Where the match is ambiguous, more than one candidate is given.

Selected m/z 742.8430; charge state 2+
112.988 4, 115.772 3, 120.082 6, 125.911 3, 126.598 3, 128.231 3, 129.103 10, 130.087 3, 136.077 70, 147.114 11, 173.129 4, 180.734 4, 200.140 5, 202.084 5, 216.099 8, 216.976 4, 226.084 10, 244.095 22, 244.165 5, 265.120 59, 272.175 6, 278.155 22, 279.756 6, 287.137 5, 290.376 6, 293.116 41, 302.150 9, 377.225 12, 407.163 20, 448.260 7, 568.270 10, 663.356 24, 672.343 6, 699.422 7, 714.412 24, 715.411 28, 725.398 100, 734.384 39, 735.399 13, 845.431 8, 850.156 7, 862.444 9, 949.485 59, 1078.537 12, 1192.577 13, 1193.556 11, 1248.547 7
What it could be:
1. YENESQASQAVMK	0.99
Modifications: none
Molecular formula: C61H97N17O24S
Calculated mass: 1483.6613 Da
Error: +6.8 ppm
Intensity explained: 62%
Cleavages seen: 10 of 12
From protein: Spliceosome associated factor 3, U4/U6 recycling protein (SART3, Q15020)
Order taken from the database: Y1-E2, S8-Q9
Peak annotations: y1 = 147.114; y2 = 278.155; y3 = 377.225; y4 = 448.260; y6 = 663.356; y7 = 734.384; y8 = 862.444; y9 = 949.485; y10 = 1078.537; y11 = 1192.577; b2 = 293.116; b3 = 407.163; y1-H2O = 129.103; y1-NH3 = 130.087; y8-NH3 = 845.431; a2 = 265.120; internal SQ = 216.099; internal EN-H2O = 226.084; internal EN = 244.095; internal SQA = 287.137; immonium Y = 136.077

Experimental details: The sample was obtained from Homo sapiens. Fragmented using HCD.